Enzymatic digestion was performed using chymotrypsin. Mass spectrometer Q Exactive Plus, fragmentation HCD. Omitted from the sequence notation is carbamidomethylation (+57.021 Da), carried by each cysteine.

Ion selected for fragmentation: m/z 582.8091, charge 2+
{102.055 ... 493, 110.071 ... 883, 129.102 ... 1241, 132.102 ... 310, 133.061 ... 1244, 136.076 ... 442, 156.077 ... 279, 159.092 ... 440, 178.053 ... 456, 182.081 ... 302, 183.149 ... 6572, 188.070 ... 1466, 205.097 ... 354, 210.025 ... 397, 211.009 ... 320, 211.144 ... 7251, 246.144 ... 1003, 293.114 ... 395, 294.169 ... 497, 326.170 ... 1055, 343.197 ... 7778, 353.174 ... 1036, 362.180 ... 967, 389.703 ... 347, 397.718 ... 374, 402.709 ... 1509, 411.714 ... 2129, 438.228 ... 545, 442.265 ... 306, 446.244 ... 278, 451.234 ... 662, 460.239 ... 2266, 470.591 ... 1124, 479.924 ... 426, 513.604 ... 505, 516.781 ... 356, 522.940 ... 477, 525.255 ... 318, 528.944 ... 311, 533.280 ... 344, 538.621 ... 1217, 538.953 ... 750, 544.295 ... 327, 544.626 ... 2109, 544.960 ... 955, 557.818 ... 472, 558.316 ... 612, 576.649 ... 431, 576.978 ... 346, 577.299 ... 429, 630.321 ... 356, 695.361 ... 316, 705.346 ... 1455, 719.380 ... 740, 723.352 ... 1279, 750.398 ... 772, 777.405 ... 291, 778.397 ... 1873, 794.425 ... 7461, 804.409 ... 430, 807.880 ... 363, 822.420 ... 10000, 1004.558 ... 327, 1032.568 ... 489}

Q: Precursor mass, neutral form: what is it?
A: 1163.604 Da, the result of (m/z minus 1.00728) times 2.

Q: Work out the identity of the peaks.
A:
133.06: y1 +N
246.14: y2 +I
343.20: y3 +P
442.27: y4 +V
294.17: b2 +HR
525.26: b5 +SGS
723.35: b7 +PT
362.18: b7++
822.42: b8 +V
411.71: b8++
460.24: b9++ +P
516.78: b10++ +I
326.17: y3-NH3
705.35: b7-H2O
353.17: b7-H2O++
804.41: b8-H2O
402.71: b8-H2O++
451.23: b9-H2O++
695.36: a7
794.43: a8
183.15: int PI-CO
211.14: int PI
110.07: imm H

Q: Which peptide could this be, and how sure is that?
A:
  HRSGSPTVPIN	0.99

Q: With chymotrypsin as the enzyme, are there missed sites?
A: The peptide contains none.

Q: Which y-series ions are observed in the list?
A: y1, y2, y3 and y4.

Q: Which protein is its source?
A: Isoform Delta 12 of Calcium/calmodulin-dependent protein kinase type II subunit delta (CAMK2D, Q13557-12), residues 468 to 478.

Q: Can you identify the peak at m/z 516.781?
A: The ion observed at m/z 516.781 is b10++. It represents the first 10 residues (HRSGSPTVPI), charge 2+.